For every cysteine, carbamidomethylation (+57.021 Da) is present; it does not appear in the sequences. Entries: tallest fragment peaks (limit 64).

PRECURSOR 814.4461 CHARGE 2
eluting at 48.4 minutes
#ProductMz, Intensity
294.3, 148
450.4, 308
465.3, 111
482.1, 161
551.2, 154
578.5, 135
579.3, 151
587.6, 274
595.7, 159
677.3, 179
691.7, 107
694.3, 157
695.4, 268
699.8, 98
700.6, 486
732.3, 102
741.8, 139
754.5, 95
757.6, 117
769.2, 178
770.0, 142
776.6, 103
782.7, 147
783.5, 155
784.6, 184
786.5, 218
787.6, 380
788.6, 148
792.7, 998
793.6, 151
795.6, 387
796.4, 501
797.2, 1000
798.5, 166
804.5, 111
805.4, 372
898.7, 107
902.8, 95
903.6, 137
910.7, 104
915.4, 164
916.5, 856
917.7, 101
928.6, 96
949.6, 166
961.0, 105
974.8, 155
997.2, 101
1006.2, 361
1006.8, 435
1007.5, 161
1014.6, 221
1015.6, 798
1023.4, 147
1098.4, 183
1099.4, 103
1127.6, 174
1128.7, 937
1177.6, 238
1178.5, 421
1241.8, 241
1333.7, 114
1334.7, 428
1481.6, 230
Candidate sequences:
  NNGTLLVQ[Deamidated]SLHGVFK, almost certain
Modified residues: deamidation on Q8; Molecular formula: C73H118N20O22; Mass error: +2.9 ppm; Cleavages seen: 10 of 14; Observed mass: 1626.878 Da
Fragment matches:
m/z 1128.7: y10
m/z 916.5: y8
m/z 1015.6: y9
m/z 700.6: y6 or y13(2+)
m/z 1334.7: b13
m/z 1178.5: b11
m/z 787.6: y7
m/z 805.4: precursor-18(2+)
m/z 450.4: y4
m/z 587.6: y5
m/z 695.4: b7-17
m/z 1241.8: y11
m/z 694.3: b7-18
m/z 294.3: y2
m/z 788.6: y7 isotope
m/z 757.6: y14(2+)
m/z 917.7: y8 isotope
m/z 928.6: b9

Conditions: Proteolysis: trypsin. MS2 spectra: CID, acquired on LTQ Orbitrap. The fragment scans are low resolution (about ±0.5 m/z).